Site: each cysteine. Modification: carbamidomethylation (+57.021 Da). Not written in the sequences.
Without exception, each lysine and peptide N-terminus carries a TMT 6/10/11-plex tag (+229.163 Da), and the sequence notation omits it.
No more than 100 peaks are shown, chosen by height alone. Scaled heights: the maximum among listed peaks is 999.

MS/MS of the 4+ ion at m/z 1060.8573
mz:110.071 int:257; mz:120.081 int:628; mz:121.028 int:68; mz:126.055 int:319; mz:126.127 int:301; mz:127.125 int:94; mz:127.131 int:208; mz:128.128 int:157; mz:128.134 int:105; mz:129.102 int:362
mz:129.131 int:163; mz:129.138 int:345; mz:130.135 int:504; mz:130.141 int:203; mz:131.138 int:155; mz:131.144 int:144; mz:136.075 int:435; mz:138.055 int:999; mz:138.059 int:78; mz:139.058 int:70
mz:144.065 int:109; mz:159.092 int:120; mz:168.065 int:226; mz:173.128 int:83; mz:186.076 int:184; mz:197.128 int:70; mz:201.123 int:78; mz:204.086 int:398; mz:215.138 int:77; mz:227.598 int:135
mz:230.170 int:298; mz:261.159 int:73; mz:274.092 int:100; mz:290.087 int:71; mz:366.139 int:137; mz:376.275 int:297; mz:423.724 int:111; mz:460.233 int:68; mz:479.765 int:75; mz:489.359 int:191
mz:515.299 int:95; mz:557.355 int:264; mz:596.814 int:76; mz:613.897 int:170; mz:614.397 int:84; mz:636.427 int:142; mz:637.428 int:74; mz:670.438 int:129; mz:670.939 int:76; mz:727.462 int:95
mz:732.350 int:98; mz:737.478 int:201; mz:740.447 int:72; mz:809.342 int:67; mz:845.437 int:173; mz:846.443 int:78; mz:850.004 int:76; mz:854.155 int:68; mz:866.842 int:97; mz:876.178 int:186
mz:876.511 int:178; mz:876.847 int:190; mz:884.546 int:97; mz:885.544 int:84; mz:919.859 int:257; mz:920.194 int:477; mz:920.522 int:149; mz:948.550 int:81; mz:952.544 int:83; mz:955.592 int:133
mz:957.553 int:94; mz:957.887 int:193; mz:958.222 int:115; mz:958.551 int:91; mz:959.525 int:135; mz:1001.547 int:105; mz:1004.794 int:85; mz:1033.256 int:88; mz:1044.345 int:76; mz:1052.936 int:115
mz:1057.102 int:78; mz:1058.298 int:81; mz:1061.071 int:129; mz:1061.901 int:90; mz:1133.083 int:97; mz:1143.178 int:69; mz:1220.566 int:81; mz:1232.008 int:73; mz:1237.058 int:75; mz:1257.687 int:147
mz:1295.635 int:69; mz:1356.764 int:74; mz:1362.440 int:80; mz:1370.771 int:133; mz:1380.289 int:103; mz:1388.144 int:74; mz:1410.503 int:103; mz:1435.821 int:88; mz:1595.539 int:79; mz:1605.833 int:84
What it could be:
1. VADKIQLINNMLDKVNEMIIGGGMAFTFLK (prob. 99%)
Modifications: only the fixed ones
Molecular formula: C181[13C]16H327N41[15N]4O50S3
Error: -0.2 ppm
Organism: Mus musculus
Observed mass: 4239.400 Da
Residues the ladder does not order: V1-D3, K4-Q6, N10-M11, L12-E17, G23-A25
Fragment matches: 120.081 is imm F, 126.127 is reporter, 127.125 is reporter, 127.131 is reporter, 128.128 is reporter, 128.134 is reporter, 129.131 is reporter, 129.138 is reporter, 130.135 is reporter, 130.141 is reporter, 131.138 is reporter, 131.144 is reporter, 230.170 is tag ion, 376.275 is y1, 489.359 is y2, 515.299 is b3, 557.355 is b6^2, 613.897 is b7^2, 614.397 is b7^2 iso1, 636.427 is y3, 637.428 is y3 iso1, 670.438 is b8^2, 670.939 is b8^2 iso1, 727.462 is b9^2, 737.478 is y4, 850.004 is b11^2, 876.178 is b17^3, 876.511 is b17^3 iso1, 876.847 is b17^3 iso2, 884.546 is y5, 885.544 is y5 iso1, 919.859 is b18^3, 920.194 is b18^3 iso1, 920.522 is b18^3 iso2, 957.553 is b19^3, 957.887 is b19^3 iso1, 958.222 is b19^3 iso2, 958.551 is b19^3 iso3, 1033.256 is b22^3, 1257.687 is y10, 1370.771 is y11, 1435.821 is b19^2

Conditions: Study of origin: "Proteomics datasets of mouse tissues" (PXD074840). Sample source (organism): Mus musculus. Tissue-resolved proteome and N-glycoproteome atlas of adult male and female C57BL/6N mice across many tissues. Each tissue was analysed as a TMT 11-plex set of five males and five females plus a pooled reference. Conditions of this sample: strain: C57BL/6N; sex: male and female mixed in TMT set. Digestion enzyme: trypsin. Acquisition: HCD on Orbitrap Exploris 240.